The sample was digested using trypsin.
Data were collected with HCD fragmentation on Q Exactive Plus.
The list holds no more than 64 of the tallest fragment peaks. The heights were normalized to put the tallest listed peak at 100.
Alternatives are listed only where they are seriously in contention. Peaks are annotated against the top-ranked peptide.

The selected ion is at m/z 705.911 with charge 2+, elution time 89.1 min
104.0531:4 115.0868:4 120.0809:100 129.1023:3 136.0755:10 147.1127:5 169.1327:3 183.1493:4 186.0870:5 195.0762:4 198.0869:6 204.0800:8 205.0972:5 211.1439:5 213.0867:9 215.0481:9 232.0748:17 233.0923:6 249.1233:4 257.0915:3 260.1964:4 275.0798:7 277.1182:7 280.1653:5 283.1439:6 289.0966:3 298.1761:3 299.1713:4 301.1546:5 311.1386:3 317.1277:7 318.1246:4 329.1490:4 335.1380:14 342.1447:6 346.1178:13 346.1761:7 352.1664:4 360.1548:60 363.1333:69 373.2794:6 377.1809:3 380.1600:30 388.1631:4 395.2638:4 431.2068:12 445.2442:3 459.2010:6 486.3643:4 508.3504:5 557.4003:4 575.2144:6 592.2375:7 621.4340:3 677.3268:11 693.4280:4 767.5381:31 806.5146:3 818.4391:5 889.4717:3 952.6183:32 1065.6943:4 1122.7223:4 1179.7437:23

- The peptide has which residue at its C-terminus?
  K, lysine.

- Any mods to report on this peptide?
  Yep: carbamidomethylation on C2.

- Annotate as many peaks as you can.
  147.1127 = y1; 260.1964 = y2; 373.2794 = y3; 486.3643 = y4; 557.4003 = y5; 767.5381 = y7; 952.6183 = y9; 1065.6943 = y10; 1122.7223 = y11; 1179.7437 = y12; 232.0748 = b2; 289.0966 = b3; 346.1178 = b4; 459.2010 = b5; 129.1023 = y1-H2O; 204.0800 = a2; 318.1246 = a4; 431.2068 = a5; 275.0798 = internal C(+57.02)GG; 299.1713 = internal IGQ; 388.1631 = internal C(+57.02)GGI; 395.2638 = internal PLAL; 508.3504 = internal PLALL; 621.4340 = internal PLALLL

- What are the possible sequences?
  AC(+57.02)GGIGQPLALLLK
Est. probability: 99%

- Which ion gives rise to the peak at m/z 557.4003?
  It is y5 at m/z 557.4003: the last 5 residues (ALLLK), charge 1+.

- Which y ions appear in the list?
  y1, y2, y3, y4, y5, y7, y9, y10, y11 and y12.